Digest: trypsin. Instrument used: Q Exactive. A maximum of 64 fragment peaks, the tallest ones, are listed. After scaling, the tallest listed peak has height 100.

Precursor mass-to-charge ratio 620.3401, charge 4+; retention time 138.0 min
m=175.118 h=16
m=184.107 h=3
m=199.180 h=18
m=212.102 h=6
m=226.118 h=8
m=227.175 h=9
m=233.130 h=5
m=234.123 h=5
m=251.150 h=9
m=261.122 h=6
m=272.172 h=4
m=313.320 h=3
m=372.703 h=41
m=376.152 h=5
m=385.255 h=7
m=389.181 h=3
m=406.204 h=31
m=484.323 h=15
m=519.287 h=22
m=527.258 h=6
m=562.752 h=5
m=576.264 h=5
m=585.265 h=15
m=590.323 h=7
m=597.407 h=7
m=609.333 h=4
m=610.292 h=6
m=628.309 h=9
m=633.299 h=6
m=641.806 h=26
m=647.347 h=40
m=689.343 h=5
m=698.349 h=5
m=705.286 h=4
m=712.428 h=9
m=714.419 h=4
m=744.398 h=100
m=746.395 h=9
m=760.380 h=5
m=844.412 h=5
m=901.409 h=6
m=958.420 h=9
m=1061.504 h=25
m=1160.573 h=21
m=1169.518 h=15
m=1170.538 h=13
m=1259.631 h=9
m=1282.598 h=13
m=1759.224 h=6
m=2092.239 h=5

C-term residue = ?
Arginine, written R.

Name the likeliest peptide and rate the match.
LHFETTGDGPNIILLLPGALGSSR, probability 99%

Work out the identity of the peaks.
175.118	y1
406.204	y4
519.287	y5
590.323	y6
647.347	y7
744.398	y8
372.703	y8^2
712.428	y14^2
251.150	b2
527.258	b4
628.309	b5
901.409	b8
958.420	b9
1169.518	b11
585.265	b11^2
1282.598	b12
641.806	b12^2
698.349	b13^2
389.181	y4-NH3
610.292	b5-H2O
576.264	b11-H2O^2
633.299	b12-NH3^2
689.343	b13-H2O^2
184.107	PN-CO internal
199.180	II-CO internal
212.102	PN internal
226.118	PGA internal
227.175	II internal